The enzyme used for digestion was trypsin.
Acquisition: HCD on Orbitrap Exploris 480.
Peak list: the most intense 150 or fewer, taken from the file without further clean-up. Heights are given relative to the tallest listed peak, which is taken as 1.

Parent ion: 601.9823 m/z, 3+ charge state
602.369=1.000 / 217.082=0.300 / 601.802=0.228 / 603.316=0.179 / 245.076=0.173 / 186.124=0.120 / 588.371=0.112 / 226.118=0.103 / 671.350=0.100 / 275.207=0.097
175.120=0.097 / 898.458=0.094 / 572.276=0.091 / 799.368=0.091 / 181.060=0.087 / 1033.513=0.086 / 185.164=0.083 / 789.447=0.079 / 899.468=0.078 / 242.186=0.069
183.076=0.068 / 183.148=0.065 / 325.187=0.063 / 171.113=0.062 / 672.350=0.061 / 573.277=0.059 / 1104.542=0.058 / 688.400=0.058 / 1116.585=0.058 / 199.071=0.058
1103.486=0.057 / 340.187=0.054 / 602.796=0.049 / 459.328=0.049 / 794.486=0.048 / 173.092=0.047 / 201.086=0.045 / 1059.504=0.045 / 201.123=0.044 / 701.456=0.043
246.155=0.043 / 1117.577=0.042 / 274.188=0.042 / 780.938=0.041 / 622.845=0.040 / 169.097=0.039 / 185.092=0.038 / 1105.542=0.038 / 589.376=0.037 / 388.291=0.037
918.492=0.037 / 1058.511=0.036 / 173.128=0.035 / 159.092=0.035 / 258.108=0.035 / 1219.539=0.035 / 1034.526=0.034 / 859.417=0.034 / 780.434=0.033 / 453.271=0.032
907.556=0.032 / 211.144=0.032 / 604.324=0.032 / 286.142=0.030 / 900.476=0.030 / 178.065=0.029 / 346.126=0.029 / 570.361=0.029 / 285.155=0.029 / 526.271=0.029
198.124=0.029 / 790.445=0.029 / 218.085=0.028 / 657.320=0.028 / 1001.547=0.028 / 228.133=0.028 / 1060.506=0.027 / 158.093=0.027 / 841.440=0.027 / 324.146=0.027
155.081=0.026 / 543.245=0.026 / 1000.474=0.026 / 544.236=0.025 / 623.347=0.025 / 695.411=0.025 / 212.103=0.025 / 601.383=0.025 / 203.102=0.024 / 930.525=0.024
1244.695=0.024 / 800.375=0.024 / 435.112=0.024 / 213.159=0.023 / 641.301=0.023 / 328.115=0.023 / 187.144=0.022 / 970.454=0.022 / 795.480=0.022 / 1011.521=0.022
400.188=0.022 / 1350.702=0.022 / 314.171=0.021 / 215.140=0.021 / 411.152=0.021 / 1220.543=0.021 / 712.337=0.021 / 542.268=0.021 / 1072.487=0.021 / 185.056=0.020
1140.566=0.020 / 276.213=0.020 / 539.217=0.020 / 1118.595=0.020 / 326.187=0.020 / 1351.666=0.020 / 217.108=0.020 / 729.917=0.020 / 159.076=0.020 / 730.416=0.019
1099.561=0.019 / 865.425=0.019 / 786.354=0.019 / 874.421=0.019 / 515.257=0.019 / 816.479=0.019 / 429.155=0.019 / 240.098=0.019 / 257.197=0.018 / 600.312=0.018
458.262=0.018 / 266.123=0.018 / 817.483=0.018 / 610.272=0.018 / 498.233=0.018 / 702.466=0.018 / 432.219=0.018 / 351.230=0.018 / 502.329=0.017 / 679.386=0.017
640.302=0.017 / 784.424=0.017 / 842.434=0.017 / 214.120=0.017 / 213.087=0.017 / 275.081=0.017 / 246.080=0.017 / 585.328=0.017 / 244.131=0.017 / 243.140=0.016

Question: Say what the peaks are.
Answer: a(2) = 217.082 | b(2) = 245.076 | y(5) = 588.371 | y(2) = 275.207 | y(10) = 1116.585 | b(10) = 1103.486 | y(4) = 459.328 | y(6) = 701.456 | y(14)++ iso1 = 780.938 | y(11)++ = 622.845 | y(5) iso1 = 589.376 | y(3) = 388.291 | y(14)++ = 780.434 | b(3) = 346.126 | y(5)-H2O = 570.361 | a(2) iso1 = 218.085 | b(10)-H2O++ = 543.245 | y(11)++ iso1 = 623.347 | y(8) = 930.525 | y(11) = 1244.695 | b(3)-H2O = 328.115 | b(9)-H2O = 970.454 | IEA internal = 314.171 | y(2) iso1 = 276.213 | y(13)++ = 729.917 | y(13)++ iso1 = 730.416 | y(10)-NH3 = 1099.561 | b(7)-NH3 = 786.354 | b(8) = 874.421 | y(7) = 816.479 | y(2)-H2O = 257.197 | TLKD internal = 458.262 | y(7) iso1 = 817.483 | y(6) iso1 = 702.466 | y(6)++ = 351.230 | y(12)++ = 679.386 | b(2) iso1 = 246.080

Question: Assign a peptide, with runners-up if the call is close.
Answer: N(deam)ETTLKDANDIEALKK
P(correct): 95%

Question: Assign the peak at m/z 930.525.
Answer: You are looking at y(8) at m/z 930.525, which corresponds to the last 8 residues (NDIEALKK), charge 1+.